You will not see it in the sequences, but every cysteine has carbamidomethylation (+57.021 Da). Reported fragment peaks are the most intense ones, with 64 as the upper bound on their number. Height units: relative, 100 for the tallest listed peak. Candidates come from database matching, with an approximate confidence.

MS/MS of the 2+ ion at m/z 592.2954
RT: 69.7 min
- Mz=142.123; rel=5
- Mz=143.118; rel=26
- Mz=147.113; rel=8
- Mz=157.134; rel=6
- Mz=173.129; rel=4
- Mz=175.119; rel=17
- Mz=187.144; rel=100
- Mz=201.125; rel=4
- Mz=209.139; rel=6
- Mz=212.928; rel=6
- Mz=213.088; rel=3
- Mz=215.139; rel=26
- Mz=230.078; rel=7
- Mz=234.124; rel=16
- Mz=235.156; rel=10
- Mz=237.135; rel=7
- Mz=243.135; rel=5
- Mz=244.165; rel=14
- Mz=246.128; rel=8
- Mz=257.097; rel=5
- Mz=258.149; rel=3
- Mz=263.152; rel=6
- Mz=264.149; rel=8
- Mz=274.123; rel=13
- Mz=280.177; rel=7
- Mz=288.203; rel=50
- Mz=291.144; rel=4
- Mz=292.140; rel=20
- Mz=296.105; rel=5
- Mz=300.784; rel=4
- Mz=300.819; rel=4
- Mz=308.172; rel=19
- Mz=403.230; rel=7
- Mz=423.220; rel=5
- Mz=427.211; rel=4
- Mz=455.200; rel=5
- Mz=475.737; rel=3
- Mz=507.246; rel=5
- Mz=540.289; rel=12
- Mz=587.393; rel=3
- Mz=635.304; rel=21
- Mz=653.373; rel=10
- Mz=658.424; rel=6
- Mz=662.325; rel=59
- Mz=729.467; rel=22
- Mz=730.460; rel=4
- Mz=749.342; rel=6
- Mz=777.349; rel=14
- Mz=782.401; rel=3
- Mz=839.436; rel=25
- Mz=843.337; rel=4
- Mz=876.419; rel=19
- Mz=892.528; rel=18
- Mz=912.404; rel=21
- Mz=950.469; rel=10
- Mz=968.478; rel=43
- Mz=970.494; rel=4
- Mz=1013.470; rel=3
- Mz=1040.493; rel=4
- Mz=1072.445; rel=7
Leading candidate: TLYGSVCDLR [fairly confident, 90%]
PTMs: only the fixed ones | Elemental formula: C50H82N14O17S | Calculated mass: 1182.5703 Da | Mass error: +5.0 ppm | Share of listed intensity explained: 33% | Cleavages seen: 5 of 9 | Taxon: Rattus norvegicus | Order not fixed by the main ion series: T1-L2, Y3-S5, V6-C7
Peak labels: 187.144 = a2, 662.325 = y5, 288.203 = y2, 215.139 = b2, 175.119 = y1, 403.230 = y3
Likely co-fragmented peptide: LCYNPDFEK (2+, m/z 593.27): 147.113 = y1, 274.123 = b2, 635.304 = y5, 749.342 = y6, 912.404 = y7, 1072.445 = y8

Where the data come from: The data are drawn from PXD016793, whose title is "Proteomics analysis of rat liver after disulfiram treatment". This one is from Rattus norvegicus. The sample: strain: Sprague-Dawley; material: liver; treatment: none (standard diet alone); dose: 0 mg/kg body weight; medium: standard diet; time: 12 weeks. Protease for the digest: trypsin. Spectra were acquired by HCD fragmentation; the instrument was Q Exactive.